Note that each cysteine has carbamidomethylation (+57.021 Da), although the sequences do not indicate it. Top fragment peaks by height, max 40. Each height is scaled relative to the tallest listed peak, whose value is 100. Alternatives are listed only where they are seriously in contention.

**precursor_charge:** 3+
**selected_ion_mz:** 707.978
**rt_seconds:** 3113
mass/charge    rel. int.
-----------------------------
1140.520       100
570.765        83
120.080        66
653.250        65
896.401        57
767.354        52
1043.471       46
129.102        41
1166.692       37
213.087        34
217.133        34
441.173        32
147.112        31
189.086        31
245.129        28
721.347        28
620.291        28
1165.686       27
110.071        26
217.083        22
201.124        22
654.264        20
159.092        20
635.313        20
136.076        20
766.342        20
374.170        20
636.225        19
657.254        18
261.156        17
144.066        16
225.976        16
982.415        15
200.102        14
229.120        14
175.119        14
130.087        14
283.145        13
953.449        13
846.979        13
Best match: DTPDNNPDIPFEFTEENK
Assignment confidence: 0.99
Modified residues: none
Calculated monoisotopic mass: 2120.9175 Da
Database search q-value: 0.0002
Order taken from the database: D1-T2, P3-N6, P7-I9, T14-E16
Peak labels: y9 at 1140.520 | y9++ at 570.765 | imm(F) at 120.080 | int(PDNNPD) at 653.250 | y7 at 896.401 | y6 at 767.354 | y8 at 1043.471 | y1-H2O at 129.102 | int(PD) at 213.087 | int(PF-CO) at 217.133 | int(PDNN) at 441.173 | y1 at 147.112 | a2 at 189.086 | int(PF) at 245.129 | y5 at 620.291 | b2 at 217.083 | int(DI-CO) at 201.124 | int(PFE) at 374.170 | b6 at 657.254 | y2 at 261.156 | b9 at 982.415 | int(DI) at 229.120 | y1-NH3 at 130.087

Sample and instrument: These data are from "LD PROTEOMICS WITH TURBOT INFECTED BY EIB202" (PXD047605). The sample under study is from Scophthalmus maximus. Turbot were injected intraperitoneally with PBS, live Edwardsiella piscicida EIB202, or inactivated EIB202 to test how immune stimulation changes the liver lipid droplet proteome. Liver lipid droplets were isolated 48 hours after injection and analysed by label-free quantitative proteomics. Conditions of this sample: material: liver lipid droplets; time: 48 hours post-injection; treatment: PBS injection (control). Proteolysis: trypsin. Fragmentation: HCD; instrument: Q Exactive HF.